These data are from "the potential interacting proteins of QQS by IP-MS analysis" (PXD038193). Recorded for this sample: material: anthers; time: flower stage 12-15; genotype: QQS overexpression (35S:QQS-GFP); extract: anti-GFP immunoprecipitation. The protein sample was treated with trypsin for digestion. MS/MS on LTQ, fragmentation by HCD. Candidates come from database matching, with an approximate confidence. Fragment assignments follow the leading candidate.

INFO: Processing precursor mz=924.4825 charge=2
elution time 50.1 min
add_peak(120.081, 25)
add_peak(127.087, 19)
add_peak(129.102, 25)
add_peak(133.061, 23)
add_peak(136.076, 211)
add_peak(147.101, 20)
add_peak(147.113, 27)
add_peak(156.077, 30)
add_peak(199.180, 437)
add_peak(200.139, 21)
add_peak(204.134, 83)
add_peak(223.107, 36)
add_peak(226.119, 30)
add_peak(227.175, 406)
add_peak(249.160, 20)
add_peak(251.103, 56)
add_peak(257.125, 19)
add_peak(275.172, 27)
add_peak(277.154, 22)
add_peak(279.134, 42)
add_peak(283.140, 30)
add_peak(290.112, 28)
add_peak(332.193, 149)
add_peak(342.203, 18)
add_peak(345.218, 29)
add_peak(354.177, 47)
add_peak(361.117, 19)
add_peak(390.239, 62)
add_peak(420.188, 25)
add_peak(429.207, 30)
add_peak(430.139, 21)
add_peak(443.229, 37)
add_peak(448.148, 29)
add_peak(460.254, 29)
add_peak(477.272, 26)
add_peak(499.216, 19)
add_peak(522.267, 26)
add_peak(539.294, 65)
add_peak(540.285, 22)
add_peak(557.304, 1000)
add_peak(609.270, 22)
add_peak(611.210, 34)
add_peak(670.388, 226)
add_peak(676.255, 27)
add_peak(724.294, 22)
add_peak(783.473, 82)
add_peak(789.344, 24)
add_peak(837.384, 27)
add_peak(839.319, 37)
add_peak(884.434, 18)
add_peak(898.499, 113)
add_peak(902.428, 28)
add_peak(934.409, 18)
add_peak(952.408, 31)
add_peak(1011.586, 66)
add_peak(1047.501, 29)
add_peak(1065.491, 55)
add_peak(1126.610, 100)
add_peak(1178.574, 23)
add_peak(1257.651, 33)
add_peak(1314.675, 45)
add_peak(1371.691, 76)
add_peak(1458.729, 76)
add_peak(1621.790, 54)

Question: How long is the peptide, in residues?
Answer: Number of residues: 18.

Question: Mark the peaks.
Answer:
* 557.304 = y(6)
* 199.180 = a(2)
* 227.175 = b(2)
* 670.388 = y(7)
* 136.076 = Imm-Y
* 332.193 = y(4)
* 898.499 = y(9)
* 1126.610 = y(11)
* 204.134 = y(2)
* 783.473 = y(8)
* 1371.691 = y(14)
* 1458.729 = y(15)
* 1011.586 = y(10)
* 390.239 = b(3)
* 251.103 = internal-YS
* 1065.491 = b(10)
* 1621.790 = y(16)
* 354.177 = internal-PQGA
* 1314.675 = y(13)
* 443.229 = y(5)-NH3
* 223.107 = internal-YS-CO
* 1257.651 = y(12)
* 283.140 = internal-PQG
* 226.119 = internal-PQ
* 460.254 = y(5)
* 275.172 = y(3)
* 837.384 = b(8)
* 147.113 = y(1)
* 477.272 = b(4)
* 129.102 = y(1)-H2O
* 1178.574 = b(11)
* 277.154 = internal-IY
* 249.160 = internal-IY-CO
* 257.125 = internal-QGA
* 361.117 = internal-GGMD
* 342.203 = internal-LDI

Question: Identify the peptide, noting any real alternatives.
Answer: IIYSGGMDLDILPQGAGK
Estimated probability: 99%

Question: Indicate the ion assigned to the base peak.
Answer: The peak at m/z 557.304 comes from y(6), that is, the last 6 residues (PQGAGK), charge 1+.

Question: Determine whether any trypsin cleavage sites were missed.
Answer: Missed sites: 0.

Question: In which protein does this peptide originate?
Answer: Probable sucrose-phosphatase 2 (SPP2, Q9SJ66), residues 159 to 176 (shared; other genes: 1).